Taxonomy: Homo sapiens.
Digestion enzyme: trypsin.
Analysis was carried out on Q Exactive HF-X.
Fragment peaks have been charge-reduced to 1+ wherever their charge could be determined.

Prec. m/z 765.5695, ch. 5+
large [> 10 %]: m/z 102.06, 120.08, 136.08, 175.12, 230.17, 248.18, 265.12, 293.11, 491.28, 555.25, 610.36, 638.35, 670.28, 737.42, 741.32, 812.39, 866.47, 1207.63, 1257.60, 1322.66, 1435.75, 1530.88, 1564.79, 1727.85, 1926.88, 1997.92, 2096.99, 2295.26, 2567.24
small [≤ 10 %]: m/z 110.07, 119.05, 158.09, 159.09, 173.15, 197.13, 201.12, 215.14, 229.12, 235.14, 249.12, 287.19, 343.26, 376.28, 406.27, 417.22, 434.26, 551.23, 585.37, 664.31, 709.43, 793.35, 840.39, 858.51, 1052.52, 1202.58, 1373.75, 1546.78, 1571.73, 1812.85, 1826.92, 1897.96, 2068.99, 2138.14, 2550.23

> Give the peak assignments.
175.12 → y1+
551.23 → y4+
664.31 → y5+
793.35 → y6+
1207.63 → y8+
1322.66 → y9+
1435.75 → y10+
1564.79 → y11+
1727.85 → y12+
1826.92 → y13+
1897.96 → y14+
2567.24 → y20+
287.19 → b1+
434.26 → b2+
491.28 → b3+
638.35 → b4+
737.42 → b5+
866.47 → b6+
1257.60 → b9+
1926.88 → b15+
1997.92 → b16+
2096.99 → b17+
158.09 → y1-NH3+
1546.78 → y11-H2O+
2550.23 → y20-NH3+
406.27 → a2+
610.36 → a4+
709.43 → a5+
2068.99 → a17+
201.12 → internal VE-CO
229.12 → internal VE
265.12 → internal YE-CO
293.11 → internal YE
555.25 → internal PRDAD
670.28 → internal PRDADD
102.06 → imm. E
120.08 → imm. F
136.08 → imm. Y
230.17 → whole tag

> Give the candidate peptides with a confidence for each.
  (tmt)-GFGFVEFEDPRDADDAVYELDGK(tmt)ELC(cam)SER - near certain, 99%

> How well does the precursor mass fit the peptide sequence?
m/z (calc) = 765.5691; error = +0.6 ppm.

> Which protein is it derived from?
Serine/arginine-rich splicing factor 5 (SRSF5, Q13243), residues 38 to 66.

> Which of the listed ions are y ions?
y1, y4, y5, y6, y8, y9, y10, y11, y12, y13, y14 and y20.

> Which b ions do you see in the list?
b1, b2, b3, b4, b5, b6, b9, b15, b16 and b17.